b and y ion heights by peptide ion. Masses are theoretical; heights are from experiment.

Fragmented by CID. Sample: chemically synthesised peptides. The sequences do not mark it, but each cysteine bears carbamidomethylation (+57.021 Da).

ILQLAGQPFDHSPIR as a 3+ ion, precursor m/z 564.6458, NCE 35
	227.18 110 b2+
	355.23 180 b3+
	468.32 90 b4+
	539.36 230 b5+
	548.78 40 y9++
	577.29 450 y10++
	596.38 20 b6+
	612.81 390 y11++
	669.35 880 y12++
	724.37 240 y6+
	733.38 1000 y13++
	789.92 90 y14++
	968.49 20 y8+

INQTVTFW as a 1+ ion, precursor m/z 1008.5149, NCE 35
	352.17 24 y2+
	356.19 60 b3+
	453.21 12 y3+
	457.24 36 b4+
	552.28 48 y4+
	556.31 385 b5+
	653.33 72 y5+
	657.36 145 b6+
	781.39 72 y6+
	804.43 1000 b7+

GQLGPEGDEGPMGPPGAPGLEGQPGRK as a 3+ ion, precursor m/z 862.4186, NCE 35
	299.17 32 b3+
	356.19 32 b4+
	457.29 63 y4+
	519.79 316 y10++
	555.31 21 y11++
	582.29 42 b6+
	583.82 21 y12++
	585.35 11 y5+
	632.34 42 y13++
	642.37 42 y6+
	680.87 210 y14++
	709.38 105 y15++
	754.34 21 b8+
	771.41 21 y7+
	823.43 95 y17++
	851.94 158 y18++
	883.38 21 b9+
	916.46 137 y19++
	940.40 21 b10+
	941.52 21 y9+
	973.97 63 y20++
	1002.48 263 y21++
	1038.57 63 y10+
	1067.01 21 y22++
	1115.53 642 y23++
	1144.04 1000 y24++
	1168.49 42 b12+
	1200.58 452 y25++
	1220.07 21 b26++
	1225.52 32 b13+
	1547.68 84 b17+
	1548.80 53 y16+

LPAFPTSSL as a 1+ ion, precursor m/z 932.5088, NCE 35
	282.18 10 b3+
	306.17 20 y3+
	429.25 100 b4+
	504.27 1000 y5+
	526.30 30 b5+
	627.35 70 b6+
	651.33 390 y6+
	714.38 110 b7+
	722.37 20 y7+
	801.41 140 b8+
	819.42 230 y8+

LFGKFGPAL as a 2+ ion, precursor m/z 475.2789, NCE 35
	261.16 230 b2+
	300.19 20 y3+
	318.18 10 b3+
	357.21 10 y4+
	374.21 10 b7++
	409.73 80 b8++
	418.74 80 y8++
	446.28 40 b4+
	504.28 40 y5+
	632.38 20 y6+
	650.37 20 b6+
	689.40 1000 y7+
	818.46 40 b8+
	836.47 110 y8+

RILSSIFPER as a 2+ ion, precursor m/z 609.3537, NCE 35
	175.12 140 y1+
	270.19 47 b2+
	331.19 47 y5++
	383.28 70 b3+
	401.21 209 y3+
	409.25 47 b7++
	418.22 23 y7++
	457.78 47 b8++
	470.31 47 b4+
	474.76 23 y8++
	522.30 70 b9++
	531.30 209 y9++
	548.28 116 y4+
	557.34 93 b5+
	661.37 47 y5+
	670.42 233 b6+
	748.40 93 y6+
	817.49 1000 b7+
	835.43 186 y7+
	914.55 47 b8+
	948.51 326 y8+
	1043.59 930 b9+
	1061.60 512 y9+

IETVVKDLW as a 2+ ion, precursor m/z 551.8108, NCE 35
	205.10 235 y1+
	243.13 392 b2+
	318.18 39 y2+
	344.18 98 b3+
	430.75 39 y7++
	433.21 20 y3+
	443.25 78 b4+
	449.77 59 b8++
	495.27 39 y8++
	561.30 157 y4+
	660.37 392 y5+
	670.41 20 b6+
	759.44 157 y6+
	785.44 59 b7+
	860.49 1000 y7+
	898.52 510 b8+
	989.53 39 y8+